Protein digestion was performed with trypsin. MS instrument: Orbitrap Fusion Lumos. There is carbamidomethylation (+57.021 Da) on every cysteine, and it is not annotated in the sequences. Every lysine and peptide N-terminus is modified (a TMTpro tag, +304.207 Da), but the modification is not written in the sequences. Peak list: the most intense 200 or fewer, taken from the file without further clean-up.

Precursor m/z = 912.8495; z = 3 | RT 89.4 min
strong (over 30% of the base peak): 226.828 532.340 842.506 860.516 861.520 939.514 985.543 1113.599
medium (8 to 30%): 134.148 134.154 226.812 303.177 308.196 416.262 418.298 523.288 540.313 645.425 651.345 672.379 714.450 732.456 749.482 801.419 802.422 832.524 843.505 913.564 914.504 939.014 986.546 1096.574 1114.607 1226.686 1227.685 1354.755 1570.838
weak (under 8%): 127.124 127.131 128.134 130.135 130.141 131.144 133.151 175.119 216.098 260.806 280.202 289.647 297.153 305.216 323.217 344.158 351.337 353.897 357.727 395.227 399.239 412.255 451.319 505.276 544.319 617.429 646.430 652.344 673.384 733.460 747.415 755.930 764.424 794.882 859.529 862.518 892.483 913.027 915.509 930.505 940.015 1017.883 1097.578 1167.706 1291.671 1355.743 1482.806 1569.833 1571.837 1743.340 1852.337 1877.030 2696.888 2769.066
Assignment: LNISQPPLSQQIQALEQQIGAR - firm
Molecular formula: C113[13C]7H203N33[15N]2O37
Calculated mass: 2735.5255 Da
Precursor mass error: +0.4 ppm
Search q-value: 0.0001
Labelled peaks: 860.516 b5 | 939.514 y17++ iso1 | 985.543 y9 | 861.520 b5 iso1 | 1113.599 y10 | 842.506 b5-H2O | 532.340 b2 | 651.345 internal PPLSQQ | 732.456 b4 | 801.419 y7 | 914.504 y8 | 939.014 y17++ | 1226.686 y11 | 645.425 b3 | 303.177 y3 | 1114.607 y10 iso1 | 418.298 b1 | 832.524 a5 | 986.546 y9 iso1 | 714.450 b4-H2O | 672.379 y6 | 308.196 internal PPL | 1227.685 y11 iso1 | 1096.574 y10-NH3 | 1354.755 y12 | 843.505 b5-H2O iso1 | 802.422 y7 iso1 | 1570.838 y14 iso1 | 416.262 y4 | 134.154 tag reporter | 523.288 internal PPLSQ | 134.148 tag reporter | 544.319 y5 | 940.015 y17++ iso2 | 133.151 tag reporter | 395.227 internal PPLS | 1569.833 y14 | 915.509 y8 iso1 | 733.460 b4 iso1 | 862.518 b5 iso2 | 930.505 y17-NH3++ | 617.429 a3 | 130.135 tag reporter | 1167.706 b8 | 127.124 tag reporter | 652.344 internal PPLSQQ iso1 | 175.119 y1 | 646.430 b3 iso1 | 130.141 tag reporter | 1571.837 y14 iso2 | 131.144 tag reporter | 127.131 tag reporter | 305.216 cleaved tag | 1482.806 y13 | 399.239 y4-NH3 | 344.158 internal SQQ | 1097.578 y10-NH3 iso1 | 1877.030 y17 | 128.134 tag reporter | 673.384 y6 iso1 | 216.098 internal SQ